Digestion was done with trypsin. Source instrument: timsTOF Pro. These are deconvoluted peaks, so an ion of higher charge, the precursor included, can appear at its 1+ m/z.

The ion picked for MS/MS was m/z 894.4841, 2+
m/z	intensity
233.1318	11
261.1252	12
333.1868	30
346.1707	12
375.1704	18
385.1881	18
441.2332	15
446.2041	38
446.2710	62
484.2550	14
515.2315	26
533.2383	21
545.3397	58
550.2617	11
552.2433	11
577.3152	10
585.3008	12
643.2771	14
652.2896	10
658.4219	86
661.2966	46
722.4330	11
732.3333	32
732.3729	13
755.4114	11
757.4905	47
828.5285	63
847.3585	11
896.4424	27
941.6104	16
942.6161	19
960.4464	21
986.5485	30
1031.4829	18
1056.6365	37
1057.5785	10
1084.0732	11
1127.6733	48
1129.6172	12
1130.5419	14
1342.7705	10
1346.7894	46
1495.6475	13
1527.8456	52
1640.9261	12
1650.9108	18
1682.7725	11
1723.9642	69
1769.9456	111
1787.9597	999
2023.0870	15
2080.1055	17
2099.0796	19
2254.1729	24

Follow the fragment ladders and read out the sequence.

Precursor record: m/z 894.4841 | charge 2+ | neutral mass 1786.954 Da.

y series from the C-terminal end, starting value H2O + H+ (19.018):
y? 333.1868: +314.1690 = tentatively K + W, order unknown
y? 446.2710: +113.0842 = L/I
y? 545.3397: +99.0687 = V
y? 658.4219: +113.0822 = L/I
y? 757.4905: +99.0686 = V
y? 828.5285: +71.0380 = A
y? 941.6104: +113.0819 = L/I
y? 1056.6365: +115.0261 = D
y? 1127.6733: +71.0368 = A
y? 1342.7705: +215.0972 = tentatively N + T, or Q + S, order unknown
y? 1527.8456: +185.0751 = tentatively A + N, or G + Q, order unknown
y? 1640.9261: +113.0805 = L/I
From the last y ion to the whole peptide (MH+): 147.03 = M(+15.99)

b ions: N-terminus first, starting mass one proton (1.007):
b2 261.1252: +260.1179 = tentatively L/I + M(+15.99), or P + Y, order unknown
b? 375.1704: +114.0452 = a mass that would fit N, or G + G
b? 446.2041: +71.0337 = A
b? 533.2383: +87.0342 = S
b? 661.2966: +128.0583 = Q
b? 732.3333: +71.0367 = A
b? 847.3585: +115.0252 = D
b? 960.4464: +113.0879 = L/I
b? 1031.4829: +71.0365 = A
b? 1130.5419: +99.0590 = V

Sequence with mass gaps: M[+15.9949]L[gap 114.0452]ASQADLAVLVL[gap 314.1690]. L = Leu or Ile.

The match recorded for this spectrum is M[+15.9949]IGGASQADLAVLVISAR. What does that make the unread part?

GG weighs 114.043, for the gap of 114.0452.
SAR weighs 314.170, for the gap of 314.1690.
The whole peptide comes to 1786.961 Da, against 1786.954 measured.

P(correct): 99%
Fragment assignments: a2 (233.13), b2 (261.13), y3 (333.19), b4 (375.17), b5 (446.20), y4 (446.27), b6-H2O (515.23), b6 (533.24), y5 (545.34), y6 (658.42), b7 (661.30), b8 (732.33), y7 (757.49), y8 (828.53), b9 (847.36), b10-CH4SO (896.44), y9 (941.61), b10 (960.45), b11 (1031.48), y10 (1056.64), y11 (1127.67), b12 (1130.54), y13 (1342.77), y16 (1527.85), y17 (1640.93), prec (1787.96)